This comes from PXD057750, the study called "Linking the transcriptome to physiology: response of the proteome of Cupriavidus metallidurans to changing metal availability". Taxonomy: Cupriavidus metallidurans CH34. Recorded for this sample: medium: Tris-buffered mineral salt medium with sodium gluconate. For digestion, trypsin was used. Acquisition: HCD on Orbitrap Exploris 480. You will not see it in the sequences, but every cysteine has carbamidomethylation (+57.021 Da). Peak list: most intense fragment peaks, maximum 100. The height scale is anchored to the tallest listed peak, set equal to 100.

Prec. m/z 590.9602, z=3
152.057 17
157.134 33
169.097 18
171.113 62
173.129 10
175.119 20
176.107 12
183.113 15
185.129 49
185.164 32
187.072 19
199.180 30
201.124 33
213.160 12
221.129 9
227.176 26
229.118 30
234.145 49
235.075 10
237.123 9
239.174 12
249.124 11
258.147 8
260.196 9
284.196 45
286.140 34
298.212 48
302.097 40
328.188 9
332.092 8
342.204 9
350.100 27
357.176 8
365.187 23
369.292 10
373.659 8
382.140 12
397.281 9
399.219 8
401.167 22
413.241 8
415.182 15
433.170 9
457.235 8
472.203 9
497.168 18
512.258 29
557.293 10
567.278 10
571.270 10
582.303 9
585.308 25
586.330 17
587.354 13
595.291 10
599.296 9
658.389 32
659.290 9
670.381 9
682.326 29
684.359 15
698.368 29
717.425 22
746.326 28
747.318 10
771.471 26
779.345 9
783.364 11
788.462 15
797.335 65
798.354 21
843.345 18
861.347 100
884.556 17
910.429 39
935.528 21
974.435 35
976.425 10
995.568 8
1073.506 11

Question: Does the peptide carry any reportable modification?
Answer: Yes, this peptide carries oxidation on M12.

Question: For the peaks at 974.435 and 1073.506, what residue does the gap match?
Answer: Taking the difference yields 99.071, in agreement with valine (V), residue mass 99.068.

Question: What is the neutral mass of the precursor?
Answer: 1769.859 Da, obtained as 3 × (m/z − 1.00728).

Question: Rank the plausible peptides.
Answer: VALLDGEVIDSM(ox)FMSK (high)

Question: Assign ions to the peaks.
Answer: 234.15 is y2+; 365.19 is y3+; 512.26 is y4+; 659.29 is y5+; 746.33 is y6+; 373.66 is y6++; 861.35 is y7+; 974.44 is y8+; 1073.51 is y9+; 171.11 is b2+; 284.20 is b3+; 397.28 is b4+; 698.37 is b7+; 595.29 is y5-CH4SO+; 682.33 is y6-CH4SO+; 843.35 is y7-H2O+; 910.43 is y8-CH4SO+; 670.38 is a7+; 286.14 is LDG internal; 298.21 is ALL internal; 302.10 is DGE internal; 328.19 is VID internal; 332.09 is DSM(ox)-H2O internal; 342.20 is LLD internal; 350.10 is DSM(ox) internal; 401.17 is DGEV internal; 413.24 is ALLD internal; 415.18 is LDGE internal; 497.17 is DSM(ox)F internal

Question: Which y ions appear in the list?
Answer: y2, y3, y4, y5, y6, y7, y8 and y9.

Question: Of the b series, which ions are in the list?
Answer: b2, b3, b4 and b7.

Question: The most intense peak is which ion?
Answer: At m/z 861.347 the ion is y7+, which denotes the last 7 residues (DSMFMSK), charge 1+.

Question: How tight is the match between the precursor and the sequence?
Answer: The m/z should be 590.9599 in theory, so the error is +0.5 ppm.